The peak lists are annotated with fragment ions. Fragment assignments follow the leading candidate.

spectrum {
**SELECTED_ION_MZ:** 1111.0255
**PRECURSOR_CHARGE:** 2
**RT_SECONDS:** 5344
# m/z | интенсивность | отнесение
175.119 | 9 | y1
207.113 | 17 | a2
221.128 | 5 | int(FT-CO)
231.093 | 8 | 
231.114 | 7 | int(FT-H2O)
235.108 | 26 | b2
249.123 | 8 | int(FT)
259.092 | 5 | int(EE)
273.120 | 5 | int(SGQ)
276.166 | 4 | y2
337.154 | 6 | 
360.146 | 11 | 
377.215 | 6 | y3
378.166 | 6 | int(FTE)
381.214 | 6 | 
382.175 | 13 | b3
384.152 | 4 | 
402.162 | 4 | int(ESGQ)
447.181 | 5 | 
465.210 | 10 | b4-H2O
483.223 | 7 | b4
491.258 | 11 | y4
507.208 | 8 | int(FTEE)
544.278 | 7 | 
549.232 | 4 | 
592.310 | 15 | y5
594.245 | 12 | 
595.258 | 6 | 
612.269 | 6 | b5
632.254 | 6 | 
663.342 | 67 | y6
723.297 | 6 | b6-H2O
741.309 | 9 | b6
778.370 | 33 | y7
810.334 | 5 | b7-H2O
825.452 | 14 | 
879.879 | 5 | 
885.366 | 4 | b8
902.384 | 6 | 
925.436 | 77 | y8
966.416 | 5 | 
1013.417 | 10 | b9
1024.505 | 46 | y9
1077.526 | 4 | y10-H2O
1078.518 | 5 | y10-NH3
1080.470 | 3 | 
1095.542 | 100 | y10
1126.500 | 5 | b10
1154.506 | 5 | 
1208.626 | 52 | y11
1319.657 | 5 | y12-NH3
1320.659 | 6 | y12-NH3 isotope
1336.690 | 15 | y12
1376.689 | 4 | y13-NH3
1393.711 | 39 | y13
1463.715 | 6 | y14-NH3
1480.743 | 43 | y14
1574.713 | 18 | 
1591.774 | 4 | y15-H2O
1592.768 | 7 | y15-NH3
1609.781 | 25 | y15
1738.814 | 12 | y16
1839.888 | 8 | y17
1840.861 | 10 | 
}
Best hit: AYFTEESGQIAVFDATNTTR - very strong, 99%
PTMs: none; Elemental formula: C97H145N25O35; Calculated mass: 2220.0335 Da; Precursor error: +1.3 ppm; Explained intensity: 85%; Bonds covered: 18 of 19; Protein match: 6-phosphofructo-2-kinase/fructose-2,6-bisphosphatase 2 (Pfkfb2, Q9JJH5); Protein positions: 118-137; Protein's organism: Rattus norvegicus; Neutral mass: 2220.036 Da; Stretches of unproven order: A1-Y2

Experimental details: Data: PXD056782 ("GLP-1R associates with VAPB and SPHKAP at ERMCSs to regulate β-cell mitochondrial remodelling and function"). The sample was obtained from Rattus norvegicus. Recorded for this sample: material: beta cell line (insulinoma cells); extract: anti-FLAG co-immunoprecipitate, on-bead tryptic digest. The enzyme used for digestion was trypsin. The peptide ions were fragmented by HCD; the mass spectrometer was Q Exactive.